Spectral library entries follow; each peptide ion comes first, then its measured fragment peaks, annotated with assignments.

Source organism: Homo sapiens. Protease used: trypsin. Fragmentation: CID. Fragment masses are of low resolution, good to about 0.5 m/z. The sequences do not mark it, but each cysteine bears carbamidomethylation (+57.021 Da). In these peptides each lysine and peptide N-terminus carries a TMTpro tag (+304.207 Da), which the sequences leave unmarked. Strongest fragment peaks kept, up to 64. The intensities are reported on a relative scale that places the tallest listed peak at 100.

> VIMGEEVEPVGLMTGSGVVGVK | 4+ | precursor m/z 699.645
353.79:5
417.96:12 b5 2+
450.51:7
451.46:81 y1
452.45:5 y1 isotope
482.28:25
482.96:5
500.80:5
503.84:7
517.61:13 b2
531.85:65
532.50:12 y2-H2O
550.53:29 y2
564.51:6
578.01:6
595.81:5
596.57:47 b8 2+
597.55:5
606.53:9
607.58:64 y3
608.53:9 y3 isotope
620.02:7 y10 2+
624.73:12
639.77:5
644.79:6
648.66:9 b3
676.59:6 y11 2+
678.50:5
681.87:6
706.72:6 y4
723.01:9 b11 2+
730.68:15
743.57:6
749.70:18
767.15:12
776.82:6
779.42:13 b12 2+
780.13:6
782.67:32
794.11:11 y14-H2O 2+
803.18:100 y14 2+
804.27:6
823.84:6
834.69:9 b5
845.04:10 b13 2+
867.82:28 y15 2+
868.71:5
895.82:26 b14 2+
899.57:6
915.26:9 b15-H2O 2+
917.39:8 y16 2+
926.96:6
962.69:5
963.70:25 b6
964.75:6 b6 isotope
967.85:6 b16 2+
974.04:6
998.72:17
999.64:6
1046.02:16 b18 2+ or y18 2+
1055.75:9
1062.80:7 b7
1154.88:6
1191.88:20 b8
Reliability: confident, 99%

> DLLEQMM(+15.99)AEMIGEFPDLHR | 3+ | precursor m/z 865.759
425.40:7 y3
451.44:8
452.45:9 b5 2+
518.02:17 b6 2+
533.45:5
556.54:5
591.62:42 b7 2+
627.10:33 b8 2+
637.52:36 y5
638.53:11 y5 isotope
646.54:18 b3
649.11:6
659.66:10
677.50:7
682.73:5
691.49:38 b9 2+
692.16:23
705.74:5
725.39:11
757.01:11 b10 2+
757.68:8 b4-H2O
764.57:6
772.82:5
775.65:20 b4
776.70:14
781.40:6
784.63:30 y6
785.62:12 y6 isotope
800.66:7
811.83:6
813.89:12 b11 2+
833.98:8
834.84:7
835.93:5
838.86:7
844.82:100
845.90:7
849.87:5
903.66:19 b5
904.82:12 b5 isotope
905.44:15
913.72:16 y7
926.91:5
970.68:63 y8
971.65:43 y8 isotope
972.62:8
983.84:6
992.82:5
1004.52:10
1033.58:6
1034.79:19 b6
1035.84:9 b6 isotope
1073.50:7
1083.81:19 y9
1084.80:14 y9 isotope
1102.22:9
1106.95:9
1181.86:12 b7
1182.88:7 b7 isotope
1211.56:13 b18 2+
1214.84:8 y10
1215.80:6 y10 isotope
1221.64:5
1382.02:7
Reliability: fairly confident, 95%

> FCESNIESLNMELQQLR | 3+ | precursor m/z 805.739
288.30:6 y2
416.43:14 y3
451.41:5
452.37:6 b1
527.42:3
528.41:31 b6 2+
544.52:25 y4
548.54:19
549.48:3
575.39:4
584.50:4 a2
592.88:8
616.51:4 y10 2+
618.84:5
627.59:12 b8-H2O 2+
636.50:8 b8 2+
657.55:19 y5
681.18:3 y11 2+
684.04:23 b9-H2O 2+
693.14:5 b9 2+
741.56:10 b3
749.90:4
780.59:5
784.07:6
786.67:19 y6
787.77:5 y6 isotope
794.15:11
795.04:4
815.68:22 b11 2+
828.58:4 b4
838.36:5 y14 2+
843.30:4
849.06:8
861.27:6
865.89:8
870.75:5
871.66:11
880.09:16 b12 2+
880.71:6
891.91:4
917.70:13 y7
927.90:5
935.08:4
936.76:17 b13 2+
942.64:15 b5
978.30:4
1000.90:5 b14 2+
1014.74:6 y8-NH3
1031.77:23 y8
1032.74:5 y8 isotope
1040.42:9
1055.83:21 b15-H2O 2+ or b6
1056.82:5
1064.78:28 b15 2+
1069.38:6
1112.57:6
1121.47:100 b16 2+
1160.04:8
1184.82:15 b7
1231.88:6 y10
1253.89:6
1361.00:4 y11
1384.98:10 b9
1385.90:3 b9 isotope
Reliability: confident, 99%

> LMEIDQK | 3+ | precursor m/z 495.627
194.82:2
226.31:5 y1 2+
227.27:2
229.28:14
244.28:16
271.35:2
281.58:29
290.35:30 y2 2+
305.36:3
309.29:2
330.44:10
339.25:33
340.02:13
347.92:46 y3 2+
357.36:7
358.28:5
373.39:7
382.45:2
386.83:6
387.53:4 b4-H2O 2+
388.50:8
395.57:31 y4-H2O 2+
396.44:49 b4 2+
404.44:19 y4 2+
418.44:9 b1
427.70:2
442.39:2
444.91:3 b5-H2O 2+
450.48:6
451.48:97 y1
452.45:8 y1 isotope
454.01:23 b5 2+
462.38:4
469.02:4 y5 2+
478.14:9
484.01:36
486.83:10
487.51:4
489.76:8
508.78:3
517.90:14 b6 2+
518.52:4
548.58:7
549.50:19 b2
550.55:2 b2 isotope
562.53:9 y2-NH3
578.76:3
579.55:28 y2
580.55:3 y2 isotope
641.14:2
659.62:2
676.59:10 y3-H2O
677.60:19 y3-NH3
678.58:100 b3
679.56:16 b3 isotope
693.73:2
694.59:20 y3
695.54:3 y3 isotope
773.65:3 b4-H2O
790.80:4
791.70:59 b4
792.65:11 b4 isotope
906.72:20 b5
907.71:4 b5 isotope
Reliability: confident, 99%

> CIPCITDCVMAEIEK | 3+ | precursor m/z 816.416
332.19:5
451.46:54 y1
452.46:8 y1 isotope
562.47:11 y7 2+ or y2-H2O
578.46:41 b2
579.46:11 b2 isotope
580.51:100 y2
581.52:21 y2 isotope
582.56:6
591.82:5
617.53:5
660.90:5
667.16:56
668.28:4
693.66:39 y3
694.61:9 y3 isotope
711.60:5
712.71:36 b9 2+
726.63:5
741.16:5
743.75:5
748.47:4
750.38:8
769.34:5
778.24:49 b10 2+
779.28:5
790.32:6
794.66:4
796.28:5
797.64:25
798.73:5
803.02:4
804.67:8
805.71:5
835.67:5 b4
868.71:4
869.48:5
878.34:90 b12 2+
879.12:11
893.78:7 y5
903.68:4
920.81:4
924.83:4
926.68:9 y13-H2O 2+
930.54:8
934.83:77 b13 2+
935.68:20
938.18:7
938.80:5
948.77:15 b5
949.79:6 b5 isotope
990.60:4
999.10:8 b14 2+
999.82:16
1001.29:5
1024.73:4 y6
1048.53:7
1049.70:6 b6
1147.04:6
1177.68:12
1178.77:6
1324.86:4 b8
1423.99:10 b9
1424.93:12
Reliability: confident, 99%